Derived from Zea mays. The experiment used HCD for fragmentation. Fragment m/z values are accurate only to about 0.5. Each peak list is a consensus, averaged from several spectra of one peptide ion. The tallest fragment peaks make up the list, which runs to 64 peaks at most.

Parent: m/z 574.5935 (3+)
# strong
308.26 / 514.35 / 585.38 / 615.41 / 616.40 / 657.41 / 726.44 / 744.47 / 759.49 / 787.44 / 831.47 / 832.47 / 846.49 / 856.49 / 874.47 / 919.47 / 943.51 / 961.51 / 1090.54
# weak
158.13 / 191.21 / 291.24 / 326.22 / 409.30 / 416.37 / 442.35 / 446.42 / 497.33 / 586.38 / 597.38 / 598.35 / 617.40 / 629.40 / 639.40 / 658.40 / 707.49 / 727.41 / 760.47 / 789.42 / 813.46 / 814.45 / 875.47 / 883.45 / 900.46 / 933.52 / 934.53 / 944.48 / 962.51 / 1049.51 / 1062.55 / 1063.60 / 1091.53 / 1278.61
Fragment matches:
308.26,y5++
409.30,y3-H2O
416.37,y7++
446.42,b8++
497.33,y4-NH3
514.35,y4
585.38,b5-NH3
586.38,b5-NH3 isotope
597.38,y5-H2O
598.35,y5-NH3
615.41,y5
616.40,y5 isotope
639.40,b12-H2O++
726.44,y6-H2O
744.47,y6
813.46,y7-H2O
831.47,y7
832.47,y7 isotope
874.47,b8-NH3
875.47,b8-NH3 isotope
900.46,y8-H2O
961.51,b9-NH3
962.51,b9-NH3 isotope
1049.51,y9
1090.54,b10-NH3
1091.53,b10-NH3 isotope
1278.61,b12-NH3
Proposed peptides:
- QGRPYAMSSETSHDR (confidence 90%)
Modifications: none | Theoretical neutral mass: 1720.7587 Da | Order not fixed by the main ion series: Q1-A6, M7-S8, S12-R15